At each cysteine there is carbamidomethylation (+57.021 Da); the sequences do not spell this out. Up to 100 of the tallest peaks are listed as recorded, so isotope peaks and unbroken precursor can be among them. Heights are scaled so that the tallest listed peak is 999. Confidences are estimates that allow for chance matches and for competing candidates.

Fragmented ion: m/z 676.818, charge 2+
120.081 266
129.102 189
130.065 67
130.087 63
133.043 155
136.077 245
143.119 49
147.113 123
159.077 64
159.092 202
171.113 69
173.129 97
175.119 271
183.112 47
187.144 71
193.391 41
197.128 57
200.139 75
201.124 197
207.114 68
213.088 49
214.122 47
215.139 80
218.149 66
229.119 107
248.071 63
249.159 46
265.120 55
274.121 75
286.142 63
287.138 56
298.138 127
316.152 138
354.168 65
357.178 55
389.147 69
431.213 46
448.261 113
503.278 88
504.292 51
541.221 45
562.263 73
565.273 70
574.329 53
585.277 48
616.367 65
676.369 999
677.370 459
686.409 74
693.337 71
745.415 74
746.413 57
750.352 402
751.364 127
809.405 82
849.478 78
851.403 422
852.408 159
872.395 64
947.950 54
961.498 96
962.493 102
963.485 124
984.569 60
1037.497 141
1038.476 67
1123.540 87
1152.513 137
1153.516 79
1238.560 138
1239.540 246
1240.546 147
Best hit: ISDWTGQFQDR (99%)
PTMs: none
Chemical formula: C59H85N17O20
Calculated mass: 1351.6157 Da
Explained intensity: 39%
Bond coverage: 8 of 10
Observed mass: 1351.621 Da
Stretches of unproven order: F8-D10
Interpreted peaks: y7+ (851.40), y6+ (750.35), y1+ (175.12), imm. F (120.08), y10+ (1239.54), imm. W (159.09), b2+ (201.12), y7+ isotope (852.41), y10+ isotope (1240.55), y8+ (1037.50), b3+ (316.15), y9+ (1152.51), b3-H2O+ (298.14), a2+ (173.13), y9+ isotope (1153.52), y5+ (693.34), y4+ (565.27), internal SDW (389.15), internal TG (159.08), internal TGQ (287.14), b5-H2O+ (585.28), b2-H2O+ (183.11)

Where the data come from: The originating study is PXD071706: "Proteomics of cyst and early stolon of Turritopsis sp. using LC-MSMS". Recorded for this sample: organism: Turritopsis sp; material: cyst; treatment: mechanical injury. Proteins were cut into peptides with trypsin. Spectra from LTQ Orbitrap, fragmentation method HCD.